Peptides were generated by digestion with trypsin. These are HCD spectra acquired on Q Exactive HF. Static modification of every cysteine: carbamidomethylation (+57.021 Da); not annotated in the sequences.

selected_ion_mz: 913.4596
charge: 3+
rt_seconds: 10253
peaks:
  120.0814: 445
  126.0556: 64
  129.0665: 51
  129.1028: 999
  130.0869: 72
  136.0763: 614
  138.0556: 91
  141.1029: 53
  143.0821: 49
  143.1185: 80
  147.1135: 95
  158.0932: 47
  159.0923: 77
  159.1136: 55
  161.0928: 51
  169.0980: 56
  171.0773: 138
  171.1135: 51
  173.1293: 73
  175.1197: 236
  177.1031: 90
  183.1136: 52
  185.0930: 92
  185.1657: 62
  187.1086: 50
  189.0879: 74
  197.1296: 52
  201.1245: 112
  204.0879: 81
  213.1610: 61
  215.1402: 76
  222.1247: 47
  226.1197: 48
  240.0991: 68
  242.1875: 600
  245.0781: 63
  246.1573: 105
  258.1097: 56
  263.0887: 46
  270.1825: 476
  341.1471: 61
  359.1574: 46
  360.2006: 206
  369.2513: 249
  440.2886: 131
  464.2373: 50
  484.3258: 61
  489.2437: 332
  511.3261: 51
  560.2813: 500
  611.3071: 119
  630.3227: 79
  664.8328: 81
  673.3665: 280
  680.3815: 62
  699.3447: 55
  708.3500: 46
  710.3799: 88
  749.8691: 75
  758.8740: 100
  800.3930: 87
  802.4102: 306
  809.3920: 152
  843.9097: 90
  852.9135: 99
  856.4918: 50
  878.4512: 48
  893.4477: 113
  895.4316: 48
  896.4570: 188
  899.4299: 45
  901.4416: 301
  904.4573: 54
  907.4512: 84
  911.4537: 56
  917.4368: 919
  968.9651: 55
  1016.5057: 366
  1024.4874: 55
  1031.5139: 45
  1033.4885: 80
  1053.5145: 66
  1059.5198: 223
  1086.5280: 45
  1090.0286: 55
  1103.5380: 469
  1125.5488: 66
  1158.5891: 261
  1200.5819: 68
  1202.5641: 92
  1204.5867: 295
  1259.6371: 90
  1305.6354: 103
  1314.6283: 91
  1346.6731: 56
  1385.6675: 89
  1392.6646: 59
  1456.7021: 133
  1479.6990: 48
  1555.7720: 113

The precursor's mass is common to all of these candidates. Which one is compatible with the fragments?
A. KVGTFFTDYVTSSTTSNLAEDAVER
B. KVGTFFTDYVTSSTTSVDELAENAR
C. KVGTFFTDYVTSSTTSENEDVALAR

B: KVGTFFTDYVTSSTTSVDELAENAR. For the b and y ions, the match counts are 14 for A, 26 for B and 15 for C.

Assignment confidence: firm, 99%
Fragment ions: {"immonium F": 120.08, "immonium Y": 136.08, "y1-17": 158.09, "internal-SV-28": 159.11, "internal-TS-28": 161.09, "internal-SV-18": 169.10, "internal-TS-18": 171.08, "internal-VT-28": 173.13, "y1": 175.12, "internal-VT-18": 183.11, "internal-SV": 187.11, "internal-TS": 189.09, "internal-VT": 201.12, "internal-DE": 245.08, "y2": 246.16, "y3": 360.20, "y4": 489.24, "y5": 560.28, "b11^2": 630.32, "b12-18^2": 664.83, "y6": 673.37, "b6": 680.38, "b13-18^2": 708.35, "b14-18^2": 758.87, "y7": 802.41, "b15-18^2": 809.39, "b16-18^2": 852.91, "b8-18": 878.45, "b8": 896.46, "y8-18": 899.43, "precursor-18^3": 907.45, "b17^2": 911.45, "y8": 917.44, "b18^2": 968.97, "y9": 1016.51, "b19-18^2": 1024.49, "b19^2": 1033.49, "b9": 1059.52, "b20^2": 1090.03, "y10": 1103.54, "b21^2": 1125.55, "b10": 1158.59, "y11": 1204.59, "b11": 1259.64, "y12": 1305.64, "b12": 1346.67, "y13": 1392.66, "y14": 1479.70}